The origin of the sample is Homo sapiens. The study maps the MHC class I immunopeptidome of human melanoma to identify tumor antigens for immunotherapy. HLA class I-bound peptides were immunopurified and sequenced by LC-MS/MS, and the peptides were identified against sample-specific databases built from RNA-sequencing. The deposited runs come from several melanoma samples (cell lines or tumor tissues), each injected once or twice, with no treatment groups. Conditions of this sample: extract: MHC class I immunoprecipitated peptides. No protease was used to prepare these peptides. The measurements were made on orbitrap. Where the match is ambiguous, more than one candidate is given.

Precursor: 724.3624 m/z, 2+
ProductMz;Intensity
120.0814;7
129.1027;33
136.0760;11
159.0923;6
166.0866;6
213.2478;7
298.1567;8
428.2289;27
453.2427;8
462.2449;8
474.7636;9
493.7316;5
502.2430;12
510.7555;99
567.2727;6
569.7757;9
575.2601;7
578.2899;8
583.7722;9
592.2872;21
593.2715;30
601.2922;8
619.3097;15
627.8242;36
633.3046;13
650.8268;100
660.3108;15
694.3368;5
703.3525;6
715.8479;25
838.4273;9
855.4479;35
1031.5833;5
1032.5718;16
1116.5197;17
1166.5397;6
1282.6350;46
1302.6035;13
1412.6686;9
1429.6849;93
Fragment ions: 166.0866 is y1, 855.4479 is y6, 428.2289 is y6^2, 567.2727 is y8^2, 660.3108 is y9^2, 593.2715 is b4, 453.2427 is b6^2, 510.7555 is b7^2, 592.2872 is b8^2, 1282.6350 is b9, 838.4273 is y6-NH3, 1116.5197 is y8-NH3, 1302.6035 is y9-NH3, 298.1567 is b2-NH3, 575.2601 is b4-H2O, 502.2430 is b7-NH3^2, 1166.5397 is b8-NH3, 583.7722 is b8-NH3^2, 633.3046 is b9-NH3^2, 715.8479 is p-NH3^2, 120.0814 is F immonium, 136.0760 is Y immonium, 159.0923 is W immonium
Sequence: KWYDRRDYVF (confidence 99%)
Modified residues: none | Monoisotopic mass: 1446.7044 Da | Error: +4.0 ppm | Share of listed intensity explained: 54% | Taxon: Homo sapiens